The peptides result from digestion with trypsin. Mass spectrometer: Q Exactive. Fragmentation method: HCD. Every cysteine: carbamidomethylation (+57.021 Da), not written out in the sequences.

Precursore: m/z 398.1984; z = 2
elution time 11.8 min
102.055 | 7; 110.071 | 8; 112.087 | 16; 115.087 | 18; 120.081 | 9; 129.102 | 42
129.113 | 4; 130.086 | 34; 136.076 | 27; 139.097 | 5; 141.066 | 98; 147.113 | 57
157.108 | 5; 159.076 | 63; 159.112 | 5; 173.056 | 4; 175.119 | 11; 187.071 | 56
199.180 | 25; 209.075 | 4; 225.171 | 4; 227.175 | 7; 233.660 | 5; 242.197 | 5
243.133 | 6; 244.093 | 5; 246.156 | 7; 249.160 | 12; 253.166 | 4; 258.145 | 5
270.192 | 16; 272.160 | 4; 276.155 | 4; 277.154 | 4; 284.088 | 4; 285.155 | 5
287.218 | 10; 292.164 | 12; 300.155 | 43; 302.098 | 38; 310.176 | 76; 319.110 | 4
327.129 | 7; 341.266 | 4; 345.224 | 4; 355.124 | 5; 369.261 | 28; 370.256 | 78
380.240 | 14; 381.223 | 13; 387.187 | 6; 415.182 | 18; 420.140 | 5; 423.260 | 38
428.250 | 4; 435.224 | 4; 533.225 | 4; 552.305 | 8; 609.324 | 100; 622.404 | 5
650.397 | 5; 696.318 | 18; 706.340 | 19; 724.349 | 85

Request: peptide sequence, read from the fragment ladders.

The uncharged mass of the precursor at m/z 398.1984 (2+) is 794.382 Da.

From a start of water plus a proton (19.018), the y ions read from the C-terminal end:
y1 147.113: +128.095 = K
y2 310.176: +163.063 = Y
y3 423.260: +113.084 = L/I
y4 552.305: +129.045 = E
y5 609.324: +57.019 = G
y6 724.349: +115.025 = D
From the end of the y ladder to the whole peptide (MH+): 71.04 = A

The b ions, taken from the N-terminus, build up from a proton (1.007):
b(n) 187.071: +186.064 = a mass that would fit W, or A + D, or E + G
b(n) 244.093: +57.022 = G

The sequence assigned to this spectrum is ADGELYK, and its computed mass is 794.381 Da. Telling L from I takes more than these masses.

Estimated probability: 99%
Peak labels: 609.324 y5, 724.349 y6, 310.176 y2, 159.076 a2, 147.113 y1, 187.071 b2, 300.155 GEL internal, 129.102 y1-H2O, 302.098 DGE internal, 423.260 y3, 130.086 y1-NH3, 136.076 imm(Y), 706.340 y6-H2O, 415.182 DGEL internal, 249.160 LY-CO internal, 292.164 y2-H2O, 552.305 y4, 102.055 imm(E), 243.133 EL internal, 244.093 b3, 355.124 b4-H2O, 277.154 LY internal, 173.056 DG internal, 284.088 DGE-H2O internal